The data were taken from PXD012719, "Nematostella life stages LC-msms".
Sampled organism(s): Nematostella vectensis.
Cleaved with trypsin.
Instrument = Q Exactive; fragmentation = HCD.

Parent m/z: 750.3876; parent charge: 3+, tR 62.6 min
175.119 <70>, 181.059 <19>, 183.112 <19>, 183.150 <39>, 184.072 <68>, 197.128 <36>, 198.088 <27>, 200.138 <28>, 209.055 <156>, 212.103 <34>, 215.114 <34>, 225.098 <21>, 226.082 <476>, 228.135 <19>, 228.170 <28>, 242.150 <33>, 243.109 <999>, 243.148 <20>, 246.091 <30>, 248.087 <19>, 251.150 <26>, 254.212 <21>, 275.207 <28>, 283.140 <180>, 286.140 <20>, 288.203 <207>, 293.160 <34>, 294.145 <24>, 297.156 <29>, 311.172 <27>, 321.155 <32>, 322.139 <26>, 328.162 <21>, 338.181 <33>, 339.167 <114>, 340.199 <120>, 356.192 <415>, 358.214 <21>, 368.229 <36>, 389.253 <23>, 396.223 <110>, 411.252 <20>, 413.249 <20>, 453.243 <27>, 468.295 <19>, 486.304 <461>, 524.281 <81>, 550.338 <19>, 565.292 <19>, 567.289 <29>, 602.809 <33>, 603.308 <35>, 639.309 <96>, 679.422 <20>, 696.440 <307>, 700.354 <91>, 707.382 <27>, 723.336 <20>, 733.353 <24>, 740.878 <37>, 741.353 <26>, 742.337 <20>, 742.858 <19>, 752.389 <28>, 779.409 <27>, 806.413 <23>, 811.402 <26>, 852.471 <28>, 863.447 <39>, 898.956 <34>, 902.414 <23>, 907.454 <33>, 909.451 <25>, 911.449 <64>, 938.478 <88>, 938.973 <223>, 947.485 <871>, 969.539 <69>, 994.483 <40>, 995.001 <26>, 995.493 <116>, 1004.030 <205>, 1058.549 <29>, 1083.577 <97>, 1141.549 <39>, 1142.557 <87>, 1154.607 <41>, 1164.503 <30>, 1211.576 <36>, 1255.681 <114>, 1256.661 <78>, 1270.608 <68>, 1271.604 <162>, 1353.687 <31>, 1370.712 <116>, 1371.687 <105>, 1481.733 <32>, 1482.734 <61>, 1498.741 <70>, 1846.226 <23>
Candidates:
1. NQLPANLQDTANGSEPLPNKK | 99%
Calculated mass: 2248.1448 Da; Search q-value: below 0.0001; Source protein: Signal recognition particle subunit SRP68 (NEMVEDRAFT_v1g131967, A7SU98); Protein's organism: Nematostella vectensis; Stretches of unproven order: N1-Q2, G13-S14, P16-L17
Matched peaks:
275.207 y2
389.253 y3
486.304 y4
696.440 y6
413.249 y7(2+)
969.539 y9
1083.577 y10
1154.607 y11
1255.681 y12
1370.712 y13
1498.741 y14
806.413 y15(2+)
863.447 y16(2+)
898.956 y17(2+)
947.485 y18(2+)
1004.030 y19(2+)
243.109 b2
356.192 b3
453.243 b4
524.281 b5
994.483 b9
468.295 y4-H2O
679.422 y6-NH3
1353.687 y13-NH3
1481.733 y14-NH3
740.878 y14-H2O(2+)
741.353 y14-NH3(2+)
938.478 y18-H2O(2+)
938.973 y18-NH3(2+)
225.098 b2-H2O
226.082 b2-NH3
338.181 b3-H2O
339.167 b3-NH3
215.114 a2
200.138 int. NL-CO
212.103 int. PN
228.135 int. NL
242.150 int. QL
283.140 int. PAN
340.199 int. PNK
396.223 int. LPAN
550.338 int. PLPNK
639.309 int. PANLQD